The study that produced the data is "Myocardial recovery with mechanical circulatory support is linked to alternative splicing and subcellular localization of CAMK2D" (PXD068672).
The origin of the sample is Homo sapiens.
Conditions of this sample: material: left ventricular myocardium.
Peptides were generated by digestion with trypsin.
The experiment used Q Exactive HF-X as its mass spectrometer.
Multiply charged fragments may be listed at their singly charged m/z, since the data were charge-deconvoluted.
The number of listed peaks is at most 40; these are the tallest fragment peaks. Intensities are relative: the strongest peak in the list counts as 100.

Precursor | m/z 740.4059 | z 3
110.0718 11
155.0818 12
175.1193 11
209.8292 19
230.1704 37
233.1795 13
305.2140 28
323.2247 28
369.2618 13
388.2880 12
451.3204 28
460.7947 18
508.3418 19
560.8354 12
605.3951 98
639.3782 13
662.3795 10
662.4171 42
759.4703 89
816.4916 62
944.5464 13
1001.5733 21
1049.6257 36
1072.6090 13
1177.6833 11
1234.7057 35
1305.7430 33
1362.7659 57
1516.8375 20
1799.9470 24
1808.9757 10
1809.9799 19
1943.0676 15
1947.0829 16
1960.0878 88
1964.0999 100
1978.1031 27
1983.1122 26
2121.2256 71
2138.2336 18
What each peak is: 451.3204 is y1; 508.3418 is y2; 605.3951 is y3; 662.4171 is y4; 759.4703 is y5; 816.4916 is y6; 944.5464 is y8; 1001.5733 is y9; 1072.6090 is y10; 369.2618 is b1^2; 460.7947 is b3-H3PO4^2; 1049.6257 is b4-H3PO4; 560.8354 is b5-H3PO4^2; 1177.6833 is b6-H3PO4; 1234.7057 is b7-H3PO4; 1305.7430 is b8-H3PO4; 1362.7659 is b9-H3PO4; 1516.8375 is b11-H3PO4; 155.0818 is GP internal; 305.2140 is tag ion
Rank 1: [TMTpro]-K[TMTpro]NS[Phospho]EAGGAGPGPGK[TMTpro] (confidence 99%)
Modified residues: a TMTpro tag on the N-terminus, a TMTpro tag on K1, phosphorylation on S3 and a TMTpro tag on K14 | Formula: C74[13C]21H159N20[15N]6O31P | Calculated mass: 2218.1929 Da | Matched intensity: 54% | Bond coverage: 10 of 13 | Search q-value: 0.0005 | Taxon: Homo sapiens | Observed mass: 2218.196 Da